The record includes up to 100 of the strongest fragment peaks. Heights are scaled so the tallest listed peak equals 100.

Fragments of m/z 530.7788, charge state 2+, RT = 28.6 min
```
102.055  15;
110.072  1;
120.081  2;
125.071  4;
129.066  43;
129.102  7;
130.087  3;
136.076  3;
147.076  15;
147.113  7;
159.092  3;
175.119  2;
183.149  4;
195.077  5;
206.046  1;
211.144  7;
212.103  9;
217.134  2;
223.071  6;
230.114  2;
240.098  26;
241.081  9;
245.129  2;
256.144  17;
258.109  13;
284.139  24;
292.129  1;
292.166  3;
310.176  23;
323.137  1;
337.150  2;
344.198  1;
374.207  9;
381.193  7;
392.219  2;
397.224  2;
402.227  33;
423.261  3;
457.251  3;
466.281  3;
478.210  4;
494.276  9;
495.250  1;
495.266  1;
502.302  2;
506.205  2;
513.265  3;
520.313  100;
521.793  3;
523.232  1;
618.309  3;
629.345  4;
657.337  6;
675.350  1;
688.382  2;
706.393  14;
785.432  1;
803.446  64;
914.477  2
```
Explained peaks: a1 at 102.055, y1-H2O at 129.102, y1-NH3 at 130.087, imm Y at 136.076, y1 at 147.113, imm W at 159.092, int(PI-CO) at 183.149, int(PI) at 211.144, a2 at 230.114, b2-H2O at 240.098, b2-NH3 at 241.081, int(PW-CO) at 256.144, b2 at 258.109, int(PW) at 284.139, y2-H2O at 292.166, y2 at 310.176, b3-H2O at 337.150, int(PIY) at 374.207, int(PWP) at 381.193, int(WPI) at 397.224, y6++ at 402.227, y3 at 423.261, int(PWPI) at 494.276, y4-H2O at 502.302, y4 at 520.313, b4-H2O at 523.232, int(PWPIY) at 657.337, y5 at 706.393, y6 at 803.446, y7-NH3 at 914.477
Best candidate: EQPWPIYK
Chance of being right: 99%
Alternatives: nothing close
Modifications: none | Elemental formula: C52H73N11O13 | Calculated monoisotopic mass: 1059.5389 Da | Error: +3.9 ppm | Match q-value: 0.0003 | Neutral mass: 1059.543 Da

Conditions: Organisms in this study: Cellulophaga lytica and Pseudosulfitobacter pseudonitzschiae. Sample details: material: cells from agar colonies; medium: RMAR agar (1.2% agar). Protein digestion was performed with trypsin. Instrument: Orbitrap Exploris 480, HCD.